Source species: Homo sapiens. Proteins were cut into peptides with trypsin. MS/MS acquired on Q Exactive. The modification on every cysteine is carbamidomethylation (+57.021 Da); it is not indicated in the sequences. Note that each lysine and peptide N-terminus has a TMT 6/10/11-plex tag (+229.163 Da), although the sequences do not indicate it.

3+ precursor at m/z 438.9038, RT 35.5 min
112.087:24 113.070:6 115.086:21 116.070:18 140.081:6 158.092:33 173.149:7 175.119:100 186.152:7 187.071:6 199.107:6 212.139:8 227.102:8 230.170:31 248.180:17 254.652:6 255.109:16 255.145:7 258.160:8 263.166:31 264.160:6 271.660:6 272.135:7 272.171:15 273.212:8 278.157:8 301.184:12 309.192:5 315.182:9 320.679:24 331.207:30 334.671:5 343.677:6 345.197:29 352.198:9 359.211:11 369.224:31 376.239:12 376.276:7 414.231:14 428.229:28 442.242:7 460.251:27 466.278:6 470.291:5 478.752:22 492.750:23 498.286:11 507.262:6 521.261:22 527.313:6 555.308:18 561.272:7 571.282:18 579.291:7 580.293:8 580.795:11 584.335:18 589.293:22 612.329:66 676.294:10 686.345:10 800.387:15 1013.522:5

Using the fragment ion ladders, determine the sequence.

Precursor m/z = 438.9038, charge = 3+, neutral mass = 1313.690 Da.

We read the y series from the C-terminus, starting from water plus a proton (19.018):
y1 175.119: +156.101 = R
y ion 331.207: +156.088 = perhaps R, or G + V (order unknown)
y ion 460.251: +129.044 = E
y ion 589.293: +129.042 = E
y ion 686.345: +97.052 = P
y ion 800.387: +114.042 = tentatively N, or G + G
Last y ion to MH+: 514.31 = perhaps E + R, or V + W, after taking off the terminal +229.16 (order unknown)

Partial sequence: {514.31}{114.042}PEE{156.088}R.

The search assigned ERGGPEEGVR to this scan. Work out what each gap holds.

Gap 514.31 -> [TMT6plex]-ER (514.307)
Gap 114.042 -> GG (114.043)
Gap 156.088 -> GV (156.090)
Peptide mass: 1313.689 Da (calculated).

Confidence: confident
Fragment matches: 175.119 (y1), 331.207 (y3), 460.251 (y4), 589.293 (y5), 686.345 (y6), 343.677 (y6++), 800.387 (y8), 478.752 (y9++), 359.211 (b1), 258.160 (b2++), 315.182 (b4++), 428.229 (b6++), 492.750 (b7++), 521.261 (b8++), 158.092 (y1-NH3), 442.242 (y4-H2O), 571.282 (y5-H2O), 334.671 (y6-H2O++), 498.286 (b2-NH3), 555.308 (b3-NH3), 278.157 (b3-NH3++), 612.329 (b4-NH3), 187.071 (int EG), 199.107 (int PE-CO), 227.102 (int PE), 112.087 (imm R-NH3), 230.170 (intact tag)